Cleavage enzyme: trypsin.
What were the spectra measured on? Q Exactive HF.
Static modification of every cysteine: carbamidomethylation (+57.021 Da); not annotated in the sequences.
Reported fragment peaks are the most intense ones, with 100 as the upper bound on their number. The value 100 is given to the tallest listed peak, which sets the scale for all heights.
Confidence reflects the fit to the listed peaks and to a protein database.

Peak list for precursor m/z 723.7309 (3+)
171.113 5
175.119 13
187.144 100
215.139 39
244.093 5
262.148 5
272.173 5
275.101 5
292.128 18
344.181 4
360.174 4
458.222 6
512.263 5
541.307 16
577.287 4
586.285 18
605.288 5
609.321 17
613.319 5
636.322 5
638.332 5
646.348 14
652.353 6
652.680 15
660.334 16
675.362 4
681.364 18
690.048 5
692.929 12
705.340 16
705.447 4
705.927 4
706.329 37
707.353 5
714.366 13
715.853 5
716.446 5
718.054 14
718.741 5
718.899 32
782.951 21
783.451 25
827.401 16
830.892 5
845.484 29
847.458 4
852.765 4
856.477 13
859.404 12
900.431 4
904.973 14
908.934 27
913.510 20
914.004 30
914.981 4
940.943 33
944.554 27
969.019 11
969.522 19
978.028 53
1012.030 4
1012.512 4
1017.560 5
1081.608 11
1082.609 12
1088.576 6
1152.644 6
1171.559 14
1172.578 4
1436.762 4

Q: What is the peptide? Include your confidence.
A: TIENFKGQVAHVETRPSKK
Confidence: 99%
Could also be: none

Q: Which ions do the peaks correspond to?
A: 171.113 is int VA, 187.144 is a2, 215.139 is b2, 244.093 is int EN, 344.181 is b3, 458.222 is b4, 541.307 is y9 2+, 605.288 is b5, 613.319 is b11 2+, 652.353 is y17 3+, 690.048 is y18 3+, 716.446 is y6, 718.054 is parent-NH3 3+, 718.899 is y13 2+, 782.951 is y14 2+, 783.451 is y14 2+ 13C, 845.484 is y7, 856.477 is y15 2+, 913.510 is y16 2+, 944.554 is y8, 969.019 is y17-H2O 2+, 969.522 is y17-NH3 2+, 978.028 is y17 2+, 1012.030 is b18 2+, 1081.608 is y9, 1082.609 is y9 13C, 1088.576 is b10, 1152.644 is y10